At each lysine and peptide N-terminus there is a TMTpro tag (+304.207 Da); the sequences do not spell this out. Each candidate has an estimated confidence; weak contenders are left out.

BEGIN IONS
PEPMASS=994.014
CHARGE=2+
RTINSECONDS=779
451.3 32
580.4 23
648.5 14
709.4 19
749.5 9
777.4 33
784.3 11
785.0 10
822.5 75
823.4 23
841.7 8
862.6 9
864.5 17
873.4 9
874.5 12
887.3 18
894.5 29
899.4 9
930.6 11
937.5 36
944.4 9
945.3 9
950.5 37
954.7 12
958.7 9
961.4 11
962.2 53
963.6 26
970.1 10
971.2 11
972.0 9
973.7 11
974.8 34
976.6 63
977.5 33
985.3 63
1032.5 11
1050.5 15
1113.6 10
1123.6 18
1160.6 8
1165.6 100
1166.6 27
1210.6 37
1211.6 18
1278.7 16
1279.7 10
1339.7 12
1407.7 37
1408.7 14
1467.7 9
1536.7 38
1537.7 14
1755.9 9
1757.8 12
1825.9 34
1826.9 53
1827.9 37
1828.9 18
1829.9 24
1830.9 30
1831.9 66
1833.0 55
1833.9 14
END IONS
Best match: SQQESWDLEEK [0.99]
Matched intensity: 46%
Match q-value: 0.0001
Source protein: Centromere protein H (CENPH, Q9H3R5)
Protein positions: 143-153
Protein's organism: Homo sapiens
Order not shown by the fragments: S1-Q2
Peaks accounted for:
mz,ion
451.3,y1
580.4,y2
648.5,b3
709.4,y3
749.5,a4
777.4,b4
822.5,y4
823.4,y4+i
864.5,b5
937.5,y5
985.3,prec-18^2
1032.5,b6-18
1050.5,b6
1123.6,y6
1165.6,b7
1166.6,b7+i
1210.6,y7
1211.6,y7+i
1278.7,b8
1279.7,b8+i
1339.7,y8
1407.7,b9
1408.7,b9+i
1467.7,y9
1536.7,b10
1537.7,b10+i

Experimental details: Organism: Homo sapiens. The protein sample was treated with trypsin for digestion. The fragmentation method was CID, and the measurements were made on Orbitrap Fusion Lumos. MS2 resolution: low (0.5 m/z tolerance).